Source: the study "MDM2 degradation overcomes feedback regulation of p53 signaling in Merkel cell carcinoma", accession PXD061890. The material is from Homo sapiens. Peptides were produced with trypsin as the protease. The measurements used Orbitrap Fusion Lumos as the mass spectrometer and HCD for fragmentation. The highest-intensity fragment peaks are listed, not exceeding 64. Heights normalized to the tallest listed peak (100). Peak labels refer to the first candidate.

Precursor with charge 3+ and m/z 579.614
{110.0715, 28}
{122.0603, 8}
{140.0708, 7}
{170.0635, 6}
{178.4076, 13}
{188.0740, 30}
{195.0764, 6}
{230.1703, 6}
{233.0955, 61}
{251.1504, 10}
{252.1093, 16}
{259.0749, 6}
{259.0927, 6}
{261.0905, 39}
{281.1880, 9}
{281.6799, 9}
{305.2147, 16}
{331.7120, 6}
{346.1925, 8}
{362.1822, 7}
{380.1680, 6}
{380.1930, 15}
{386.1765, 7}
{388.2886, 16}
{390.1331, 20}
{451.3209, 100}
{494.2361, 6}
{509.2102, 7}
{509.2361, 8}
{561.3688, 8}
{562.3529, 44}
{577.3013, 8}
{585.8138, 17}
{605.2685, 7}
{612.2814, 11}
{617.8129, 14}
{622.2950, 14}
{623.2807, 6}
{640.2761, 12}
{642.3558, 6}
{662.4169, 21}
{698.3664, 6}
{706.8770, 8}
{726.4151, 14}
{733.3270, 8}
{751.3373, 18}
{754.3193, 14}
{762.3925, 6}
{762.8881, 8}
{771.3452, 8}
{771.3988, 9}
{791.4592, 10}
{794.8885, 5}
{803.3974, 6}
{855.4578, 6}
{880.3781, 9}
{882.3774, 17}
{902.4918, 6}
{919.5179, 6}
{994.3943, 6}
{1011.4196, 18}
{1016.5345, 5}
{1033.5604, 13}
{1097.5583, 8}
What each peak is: 451.32 is y1 | 233.10 is a2 | 562.35 is y2-NH3 | 261.09 is b2 | 110.07 is immonium H | 662.42 is y3-CH4SO | 390.13 is b3 | 1011.42 is b8 | 585.81 is y7-CH4SO++ | 882.38 is b7 | 305.21 is whole tag | 252.11 is int HN | 380.19 is int ELH | 726.42 is y3 | 754.32 is b6 | 617.81 is y7++ | 1033.56 is y6-CH4SO | 640.28 is b5 | 612.28 is a5 | 251.15 is int LH | 791.46 is y4-CH4SO | 281.68 is y2-NH3++ | 771.40 is y10-CH4SO++ | 1097.56 is y6 | 561.37 is y2-H2O | 509.24 is int EELH | 509.21 is int HNQE | 362.18 is int ELH-H2O | 855.46 is y4 | 494.24 is int ELHN | 919.52 is y5-CH4SO | 803.40 is y10++ | 994.39 is b8-NH3 | 380.17 is int HNQ | 259.09 is int EE | 794.89 is y10-NH3++
Leading candidate: MEELHNQEM[Oxidation]QK[TMTpro]
Probability correct: 99%
Matched intensity: 71%
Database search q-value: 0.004
Precursor neutral mass: 1735.820 Da
Residues the ladder does not order: M9-Q10